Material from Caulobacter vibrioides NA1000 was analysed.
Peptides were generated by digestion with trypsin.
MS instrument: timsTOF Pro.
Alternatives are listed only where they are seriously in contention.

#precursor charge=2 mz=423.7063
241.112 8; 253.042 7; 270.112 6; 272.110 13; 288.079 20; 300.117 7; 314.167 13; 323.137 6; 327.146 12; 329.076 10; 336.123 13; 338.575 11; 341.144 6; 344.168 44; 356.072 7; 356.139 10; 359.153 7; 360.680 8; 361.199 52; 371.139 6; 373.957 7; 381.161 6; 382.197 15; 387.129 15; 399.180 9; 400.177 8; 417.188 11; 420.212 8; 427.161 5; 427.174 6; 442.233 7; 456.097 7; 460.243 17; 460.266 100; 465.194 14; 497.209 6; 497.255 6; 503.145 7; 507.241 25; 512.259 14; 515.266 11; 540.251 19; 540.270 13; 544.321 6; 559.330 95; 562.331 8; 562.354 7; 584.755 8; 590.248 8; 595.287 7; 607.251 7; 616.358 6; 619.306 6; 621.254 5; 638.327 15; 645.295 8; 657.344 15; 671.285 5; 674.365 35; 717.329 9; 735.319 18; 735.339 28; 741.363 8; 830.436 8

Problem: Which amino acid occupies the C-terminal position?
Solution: Arginine, written R.

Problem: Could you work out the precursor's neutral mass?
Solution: With 1.00728 as the proton mass, (m/z − 1.00728) × 2 = 845.398 Da.

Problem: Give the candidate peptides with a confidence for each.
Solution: DGDVVWR
Estimated probability: 0.90
Next best: none in contention

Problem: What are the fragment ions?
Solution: y2 +WR (361.20) | y3 +V (460.27) | y4 +V (559.33) | y5 +D (674.37) | b3 +DGD (288.08) | y2-NH3 (344.17) | y5-NH3 (657.34)